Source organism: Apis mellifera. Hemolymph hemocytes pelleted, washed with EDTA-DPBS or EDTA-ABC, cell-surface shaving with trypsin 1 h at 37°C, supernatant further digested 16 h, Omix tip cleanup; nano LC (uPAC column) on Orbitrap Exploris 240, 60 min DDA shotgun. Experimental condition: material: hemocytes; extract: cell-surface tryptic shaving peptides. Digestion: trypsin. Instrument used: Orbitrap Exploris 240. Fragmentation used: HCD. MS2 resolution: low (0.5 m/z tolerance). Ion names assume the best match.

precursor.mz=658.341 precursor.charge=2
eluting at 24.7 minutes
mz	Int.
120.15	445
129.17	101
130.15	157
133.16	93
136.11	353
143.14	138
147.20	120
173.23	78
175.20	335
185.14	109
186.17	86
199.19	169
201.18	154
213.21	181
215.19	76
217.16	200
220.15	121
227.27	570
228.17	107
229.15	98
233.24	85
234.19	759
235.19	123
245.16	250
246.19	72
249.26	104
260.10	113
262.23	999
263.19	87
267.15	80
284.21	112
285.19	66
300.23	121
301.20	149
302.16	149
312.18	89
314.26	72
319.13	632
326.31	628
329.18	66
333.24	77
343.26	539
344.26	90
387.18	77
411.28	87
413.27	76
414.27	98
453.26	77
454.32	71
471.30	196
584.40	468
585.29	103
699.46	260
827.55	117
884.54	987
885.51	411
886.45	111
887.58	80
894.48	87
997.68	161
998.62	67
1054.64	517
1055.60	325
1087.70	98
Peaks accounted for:
* 120.15 = Imm-F
* 175.20 = y1
* 234.19 = a2
* 245.16 = b2-NH3
* 246.19 = y2
* 262.23 = b2
* 301.20 = b3-H2O
* 319.13 = b3
* 343.26 = y3
* 414.27 = b4-H2O
* 453.26 = y4-H2O
* 471.30 = y4 or b5-H2O
* 584.40 = y5
* 585.29 = y5 isotope
* 699.46 = y6
* 827.55 = y7
* 884.54 = y8
* 885.51 = y8 isotope
* 997.68 = y9
* 998.62 = y9 isotope
* 1054.64 = y10
* 1055.60 = y10 isotope
Hits:
#1 NFGIGQDIQPAR (prob. 0.99)
Mods: none | Calculated monoisotopic mass: 1314.6680 Da | Protein match: 60S ribosomal protein L7a (409528, A0A7M7R3Q8) | Taxon: Apis mellifera | Measured neutral mass: 1314.667 Da